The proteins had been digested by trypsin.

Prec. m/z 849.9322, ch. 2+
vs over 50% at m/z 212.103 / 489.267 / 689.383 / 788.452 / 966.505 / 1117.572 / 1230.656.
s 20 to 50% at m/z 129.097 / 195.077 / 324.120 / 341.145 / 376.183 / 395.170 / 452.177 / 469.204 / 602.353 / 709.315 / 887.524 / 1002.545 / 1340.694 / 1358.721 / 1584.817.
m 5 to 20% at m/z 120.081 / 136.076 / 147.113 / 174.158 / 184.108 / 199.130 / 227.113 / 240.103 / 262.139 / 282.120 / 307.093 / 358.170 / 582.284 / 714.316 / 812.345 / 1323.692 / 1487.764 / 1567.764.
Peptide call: NPEQLDDVVSILNDK
Assignment confidence: 0.99
Also possible: none found
Mods: none
Chemical formula: C72H119N19O28
Monoisotopic mass: 1697.8472 Da
Backbone bonds with an ion: 14 of 14
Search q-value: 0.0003
Measured neutral mass: 1697.850 Da
Residues whose order the peaks leave open: none
Ions assigned:
y1	147.113
a2	184.108
b2-NH3	195.077
b2	212.103
y2	262.139
b3-NH3	324.120
b3	341.145
y3-H2O	358.170
y3	376.183
b4-NH3	452.177
b4	469.204
y4	489.267
b5	582.284
y5	602.353
y6	689.383
y7	788.452
b7	812.345
y8	887.524
y9	1002.545
y10	1117.572
y11	1230.656
b12	1323.692
y12-H2O	1340.694
y12	1358.721
y13	1487.764
y14-NH3	1567.764
y14	1584.817